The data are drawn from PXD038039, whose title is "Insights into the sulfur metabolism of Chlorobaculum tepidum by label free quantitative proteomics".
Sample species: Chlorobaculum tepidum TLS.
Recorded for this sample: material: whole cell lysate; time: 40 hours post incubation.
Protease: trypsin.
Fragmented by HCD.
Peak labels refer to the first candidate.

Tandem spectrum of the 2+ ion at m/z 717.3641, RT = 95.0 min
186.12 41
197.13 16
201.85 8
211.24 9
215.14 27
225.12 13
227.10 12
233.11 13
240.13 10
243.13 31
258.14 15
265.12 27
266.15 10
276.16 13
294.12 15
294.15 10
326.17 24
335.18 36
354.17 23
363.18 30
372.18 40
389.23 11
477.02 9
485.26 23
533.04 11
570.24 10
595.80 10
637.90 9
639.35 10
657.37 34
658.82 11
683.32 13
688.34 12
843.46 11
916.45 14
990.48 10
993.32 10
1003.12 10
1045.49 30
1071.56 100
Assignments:
- 276.16: y2
- 389.23: y3
- 1071.56: y9
- 363.18: b4
- 688.34: b7
- 916.45: b9
- 1045.49: b10
- 258.14: y2-18
- 595.80: y10-18^2
- 335.18: a4
- 326.17: int(PEV)
- 354.17: int(EIE-18)
- 372.18: int(EIE)
- 683.32: int(PEVIDE)
Best hit: GPAHPEVIDEIEK
Probability correct: 65%
Close rivals: -
Neutral mass: 1432.714 Da